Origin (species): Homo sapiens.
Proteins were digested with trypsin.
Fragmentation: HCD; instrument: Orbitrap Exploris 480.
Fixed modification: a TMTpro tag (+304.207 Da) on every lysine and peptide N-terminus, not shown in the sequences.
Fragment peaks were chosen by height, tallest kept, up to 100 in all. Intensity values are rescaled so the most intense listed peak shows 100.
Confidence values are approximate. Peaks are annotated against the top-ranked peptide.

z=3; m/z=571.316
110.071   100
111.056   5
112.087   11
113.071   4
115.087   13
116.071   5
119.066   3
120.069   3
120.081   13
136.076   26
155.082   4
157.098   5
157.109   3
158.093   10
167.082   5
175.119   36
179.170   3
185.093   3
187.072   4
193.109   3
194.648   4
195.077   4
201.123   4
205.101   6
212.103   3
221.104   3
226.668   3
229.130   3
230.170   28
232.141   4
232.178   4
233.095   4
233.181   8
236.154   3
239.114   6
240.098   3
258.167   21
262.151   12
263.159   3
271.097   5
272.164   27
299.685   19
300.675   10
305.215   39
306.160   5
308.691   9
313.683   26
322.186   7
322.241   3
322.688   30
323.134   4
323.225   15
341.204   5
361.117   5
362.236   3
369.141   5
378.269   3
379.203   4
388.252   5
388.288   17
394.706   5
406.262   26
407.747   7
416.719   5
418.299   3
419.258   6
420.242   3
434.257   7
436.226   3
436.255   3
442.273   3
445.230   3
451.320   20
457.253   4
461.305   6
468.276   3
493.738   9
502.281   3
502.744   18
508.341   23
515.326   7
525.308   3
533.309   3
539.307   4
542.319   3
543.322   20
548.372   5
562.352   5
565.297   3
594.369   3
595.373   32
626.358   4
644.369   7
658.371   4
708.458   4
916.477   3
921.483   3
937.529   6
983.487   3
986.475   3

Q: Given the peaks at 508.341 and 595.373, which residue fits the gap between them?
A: The distance between the peaks is 87.032, which fits the residue mass of serine (S), 87.032.

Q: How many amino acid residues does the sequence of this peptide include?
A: A total of 11 residues.

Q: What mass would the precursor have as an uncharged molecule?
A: Subtract 1.00728 from the m/z and multiply the result by 3: 1710.926 Da.

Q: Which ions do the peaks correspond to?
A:
451.320 → y1
508.341 → y2
595.373 → y3
708.458 → y4
937.529 → y7
406.262 → b1
543.322 → b2
272.164 → b2^2
644.369 → b3
322.688 → b3^2
416.719 → b5^2
445.230 → b6^2
502.744 → b7^2
525.308 → b2-18
263.159 → b2-18^2
626.358 → b3-18
313.683 → b3-18^2
379.203 → b4-18^2
436.226 → b6-18^2
986.475 → b7-18
493.738 → b7-18^2
378.269 → a1
515.326 → a2
201.123 → LS internal
205.101 → TM-28 internal
221.104 → HT-18 internal
233.095 → TM internal
239.114 → HT internal
361.117 → MGGD internal
110.071 → imm H
305.215 → intact tag

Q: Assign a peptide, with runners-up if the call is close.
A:
1. THTMGGDLSGK [firm]